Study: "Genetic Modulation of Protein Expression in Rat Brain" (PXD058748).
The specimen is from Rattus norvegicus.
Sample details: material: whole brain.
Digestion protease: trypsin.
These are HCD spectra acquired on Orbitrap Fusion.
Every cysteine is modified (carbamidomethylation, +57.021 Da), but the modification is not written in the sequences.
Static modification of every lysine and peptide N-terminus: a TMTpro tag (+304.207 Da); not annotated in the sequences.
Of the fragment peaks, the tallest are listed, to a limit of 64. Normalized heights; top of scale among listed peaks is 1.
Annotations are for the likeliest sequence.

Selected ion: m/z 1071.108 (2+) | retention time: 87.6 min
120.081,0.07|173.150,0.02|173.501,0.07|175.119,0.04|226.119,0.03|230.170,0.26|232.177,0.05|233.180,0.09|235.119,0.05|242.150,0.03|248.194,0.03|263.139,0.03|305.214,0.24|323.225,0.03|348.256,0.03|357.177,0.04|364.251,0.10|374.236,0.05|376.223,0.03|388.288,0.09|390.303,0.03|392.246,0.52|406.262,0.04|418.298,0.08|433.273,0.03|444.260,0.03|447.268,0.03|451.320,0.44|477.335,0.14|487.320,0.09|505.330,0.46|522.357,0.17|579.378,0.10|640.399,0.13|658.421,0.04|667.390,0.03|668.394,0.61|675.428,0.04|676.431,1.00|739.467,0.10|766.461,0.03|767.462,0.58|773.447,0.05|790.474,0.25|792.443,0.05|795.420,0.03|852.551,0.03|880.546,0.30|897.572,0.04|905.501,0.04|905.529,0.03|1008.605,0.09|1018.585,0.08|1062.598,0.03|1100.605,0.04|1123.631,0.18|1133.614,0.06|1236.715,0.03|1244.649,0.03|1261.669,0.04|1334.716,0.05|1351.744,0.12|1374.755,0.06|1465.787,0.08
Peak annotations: 451.320 is y1; 522.357 is y2; 579.378 is y3; 676.431 is y4; 790.474 is y5; 905.501 is y6; 1018.585 is y7; 1133.614 is y8; 1261.669 is y9; 1374.755 is y10; 392.246 is b1; 505.330 is b2; 668.394 is b3; 767.462 is b4; 880.546 is b5; 1008.605 is b6; 1123.631 is b7; 1236.715 is b8; 1351.744 is b9; 1465.787 is b10; 658.421 is y4-H2O; 773.447 is y5-NH3; 1244.649 is y9-NH3; 487.320 is b2-H2O; 1334.716 is b9-NH3; 364.251 is a1; 477.335 is a2; 640.399 is a3; 739.467 is a4; 852.551 is a5; 1062.598 is prec-NH3++; 226.119 is internal PGA; 242.150 is internal LQ; 263.139 is internal YV; 357.177 is internal LQD; 376.223 is internal IYV; 305.214 is tag ion
Putative peptide: SIYVLQDLDNPGAK, confident, 99%
Modified residues: only the fixed ones
Formula: C84[13C]14H159N19[15N]4O29
Monoisotopic mass: 2140.2025 Da
Backbone bonds with an ion: 13 of 13
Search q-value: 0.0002